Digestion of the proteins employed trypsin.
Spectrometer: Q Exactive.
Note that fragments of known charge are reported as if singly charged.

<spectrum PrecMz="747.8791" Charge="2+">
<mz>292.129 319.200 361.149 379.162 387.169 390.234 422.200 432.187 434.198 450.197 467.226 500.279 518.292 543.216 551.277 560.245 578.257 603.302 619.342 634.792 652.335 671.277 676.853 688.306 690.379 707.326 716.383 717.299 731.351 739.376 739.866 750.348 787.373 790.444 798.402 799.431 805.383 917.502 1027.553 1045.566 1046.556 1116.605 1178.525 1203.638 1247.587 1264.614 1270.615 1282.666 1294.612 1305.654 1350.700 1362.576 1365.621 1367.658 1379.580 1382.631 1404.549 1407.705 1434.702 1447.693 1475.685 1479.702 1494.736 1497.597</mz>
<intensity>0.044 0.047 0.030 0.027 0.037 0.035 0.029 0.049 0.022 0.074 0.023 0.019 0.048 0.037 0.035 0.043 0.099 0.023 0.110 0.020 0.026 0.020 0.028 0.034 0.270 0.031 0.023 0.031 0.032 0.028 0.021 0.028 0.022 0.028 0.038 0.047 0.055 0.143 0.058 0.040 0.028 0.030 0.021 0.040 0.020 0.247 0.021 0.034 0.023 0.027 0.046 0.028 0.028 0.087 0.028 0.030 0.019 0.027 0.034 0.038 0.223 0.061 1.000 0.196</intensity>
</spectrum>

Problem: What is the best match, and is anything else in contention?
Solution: SGFSAQQVATQATAK
Estimated probability: 0.99
Runners-up: none

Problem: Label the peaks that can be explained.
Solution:
b3	292.129
y3	319.200
b4-H2O	361.149
b4	379.162
y4	390.234
a5	422.200
b5-H2O	432.187
b5	450.197
y5-H2O	500.279
y5	518.292
b6-H2O	560.245
b6	578.257
y6	619.342
b7-H2O	688.306
y7	690.379
precursor-NH3 2+	739.376
b8-H2O	787.373
b8	805.383
y9	917.502
y10-H2O	1027.553
y10	1045.566
y11	1116.605
y12	1203.638
y13	1350.700
y14	1407.705

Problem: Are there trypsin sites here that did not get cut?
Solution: No missed sites.